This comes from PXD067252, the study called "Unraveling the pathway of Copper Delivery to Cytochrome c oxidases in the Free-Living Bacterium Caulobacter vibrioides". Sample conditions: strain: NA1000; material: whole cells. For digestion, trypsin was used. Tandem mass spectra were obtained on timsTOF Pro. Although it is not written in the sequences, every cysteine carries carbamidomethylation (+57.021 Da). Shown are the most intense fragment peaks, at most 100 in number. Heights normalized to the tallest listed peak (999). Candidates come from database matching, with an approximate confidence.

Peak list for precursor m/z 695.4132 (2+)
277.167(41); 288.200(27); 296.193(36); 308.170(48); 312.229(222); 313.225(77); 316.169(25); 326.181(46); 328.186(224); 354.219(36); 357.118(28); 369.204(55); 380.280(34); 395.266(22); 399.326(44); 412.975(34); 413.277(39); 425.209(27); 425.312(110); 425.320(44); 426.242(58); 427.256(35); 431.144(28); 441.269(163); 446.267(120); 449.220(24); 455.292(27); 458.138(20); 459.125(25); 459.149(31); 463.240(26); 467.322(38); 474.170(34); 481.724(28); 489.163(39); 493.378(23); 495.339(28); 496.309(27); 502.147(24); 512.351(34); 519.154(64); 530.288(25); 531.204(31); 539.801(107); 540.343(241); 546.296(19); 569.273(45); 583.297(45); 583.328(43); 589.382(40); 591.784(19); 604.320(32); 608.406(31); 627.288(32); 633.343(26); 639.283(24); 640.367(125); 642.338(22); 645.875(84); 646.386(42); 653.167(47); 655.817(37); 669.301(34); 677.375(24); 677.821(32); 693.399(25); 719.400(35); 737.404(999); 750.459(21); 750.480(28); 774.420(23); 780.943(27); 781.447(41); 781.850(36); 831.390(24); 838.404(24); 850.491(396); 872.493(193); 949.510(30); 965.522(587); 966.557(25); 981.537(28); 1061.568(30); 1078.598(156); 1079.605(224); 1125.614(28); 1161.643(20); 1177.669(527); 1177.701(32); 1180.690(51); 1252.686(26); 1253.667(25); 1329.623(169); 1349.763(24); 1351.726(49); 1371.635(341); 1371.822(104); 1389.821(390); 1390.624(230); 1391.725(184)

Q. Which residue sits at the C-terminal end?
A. R (arginine).

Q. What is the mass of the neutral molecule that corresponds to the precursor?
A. 1388.812 Da; that is (m/z − 1.00728) times 2.

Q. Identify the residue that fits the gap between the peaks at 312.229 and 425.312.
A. The gap comes to 113.083. The residue that fits is leucine or isoleucine (L/I), residue mass 113.084.

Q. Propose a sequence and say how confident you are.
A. VIVLDLPGHGLTR
Assignment confidence: near certain, 99%

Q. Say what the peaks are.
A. 446.267 y(4), 583.328 y(5), 737.404 y(7), 369.204 y(7)^2, 850.491 y(8), 965.522 y(9), 1078.598 y(10), 539.801 y(10)^2, 1177.669 y(11), 645.875 y(12)^2, 312.229 b(3), 425.312 b(4), 540.343 b(5), 750.480 b(7), 719.400 y(7)-H2O, 1061.568 y(10)-NH3, 1389.821 prec, 308.170 internal HGL, 328.186 internal VLD, 441.269 internal IVLD

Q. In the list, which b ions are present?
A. b3, b4, b5 and b7.

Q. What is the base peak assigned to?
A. m/z 737.404 = y(7); the last 7 residues (PGHGLTR), charge 1+.

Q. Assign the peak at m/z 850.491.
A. m/z 850.491 is identified as y(8), representing the last 8 residues (LPGHGLTR), charge 1+.

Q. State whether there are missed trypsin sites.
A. The peptide contains none.